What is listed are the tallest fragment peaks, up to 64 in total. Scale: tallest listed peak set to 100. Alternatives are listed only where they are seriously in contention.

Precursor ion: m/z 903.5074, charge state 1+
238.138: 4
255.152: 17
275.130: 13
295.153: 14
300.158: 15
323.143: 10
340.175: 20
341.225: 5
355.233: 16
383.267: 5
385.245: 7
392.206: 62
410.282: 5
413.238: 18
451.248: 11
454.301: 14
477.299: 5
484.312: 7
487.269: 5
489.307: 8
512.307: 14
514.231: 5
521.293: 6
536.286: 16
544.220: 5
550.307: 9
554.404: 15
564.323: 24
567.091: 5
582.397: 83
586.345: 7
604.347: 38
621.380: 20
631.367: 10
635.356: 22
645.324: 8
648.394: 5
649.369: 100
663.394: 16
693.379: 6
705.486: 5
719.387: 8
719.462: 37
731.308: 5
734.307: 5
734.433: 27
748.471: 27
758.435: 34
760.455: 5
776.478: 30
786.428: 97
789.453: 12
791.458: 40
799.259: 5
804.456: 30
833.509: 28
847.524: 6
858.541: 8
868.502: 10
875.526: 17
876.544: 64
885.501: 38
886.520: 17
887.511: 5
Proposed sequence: LADLVHHV (prob. 99%)
PTMs: none | Mass error: +3.0 ppm | Backbone bonds with an ion: 6 of 7 | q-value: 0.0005 | From protein: Transformation/transcription domain-associated protein (TRRAP, Q9Y4A5) | Organism: Homo sapiens | Observed mass: 902.500 Da | Residues whose order the peaks leave open: L1-A2
Interpreted peaks: 255.15 [y2], 392.21 [y3], 604.35 [y5], 719.39 [y6], 300.16 [b3], 413.24 [b4], 512.31 [b5], 649.37 [b6], 786.43 [b7], 631.37 [b6-H2O], 385.25 [a4], 484.31 [a5], 621.38 [a6], 758.44 [a7], 885.50 [parent-H2O]

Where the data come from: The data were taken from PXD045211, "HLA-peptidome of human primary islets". The sample was prepared from Homo sapiens. Sample conditions: material: pancreatic islets; clinical group: non-diabetic donor; treatment: none (untreated); extract: HLA class I-bound peptides (W6/32 immunoprecipitation). The analysis was done without digesting the sample with a protease. The measurements were made on timsTOF SCP.